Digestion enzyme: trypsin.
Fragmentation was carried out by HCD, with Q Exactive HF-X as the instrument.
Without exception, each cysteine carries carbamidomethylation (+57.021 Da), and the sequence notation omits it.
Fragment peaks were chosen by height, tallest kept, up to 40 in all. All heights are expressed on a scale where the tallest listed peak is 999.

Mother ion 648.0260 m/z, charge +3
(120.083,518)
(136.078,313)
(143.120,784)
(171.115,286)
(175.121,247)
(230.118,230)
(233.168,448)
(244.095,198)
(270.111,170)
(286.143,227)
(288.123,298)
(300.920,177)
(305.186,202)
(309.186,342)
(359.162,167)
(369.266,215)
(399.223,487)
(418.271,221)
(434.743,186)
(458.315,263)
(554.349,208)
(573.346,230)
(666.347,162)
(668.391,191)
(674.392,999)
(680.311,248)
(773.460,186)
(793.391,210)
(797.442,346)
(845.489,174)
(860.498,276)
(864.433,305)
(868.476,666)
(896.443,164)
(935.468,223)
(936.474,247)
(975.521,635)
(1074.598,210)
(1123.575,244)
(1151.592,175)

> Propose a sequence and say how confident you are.
RVIGQNEAVDSVTDAVIR (0.99)

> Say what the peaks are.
[(175.12, "y1 +R"), (458.32, "y4 +AVI"), (573.35, "y5 +D"), (674.39, "y6 +T"), (773.46, "y7 +V"), (860.50, "y8 +S"), (975.52, "y9 +D"), (1074.60, "y10 +V"), (369.27, "b3 +RVI"), (554.35, "b5 +GQ"), (668.39, "b6 +N"), (797.44, "b7 +E"), (399.22, "b7²⁺"), (868.48, "b8 +A"), (434.74, "b8²⁺"), (120.08, "b2-NH3²⁺"), (1151.59, "b11-H2O"), (143.12, "int(IG-CO)"), (171.12, "int(IG)"), (244.10, "int(NE)"), (270.11, "int(TDA-H2O)"), (286.14, "int(AVD)"), (288.12, "int(TDA)")]

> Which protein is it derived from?
Chaperone protein ClpB (clpB, A0A5F0MCG8, Carnobacterium divergens), residues 575 to 592.

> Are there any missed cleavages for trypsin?
Cleavage did not occur after R1; the total is 1.

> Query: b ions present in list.
b3, b5, b6, b7 and b8.

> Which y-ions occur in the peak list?
y1, y4, y5, y6, y7, y8, y9 and y10.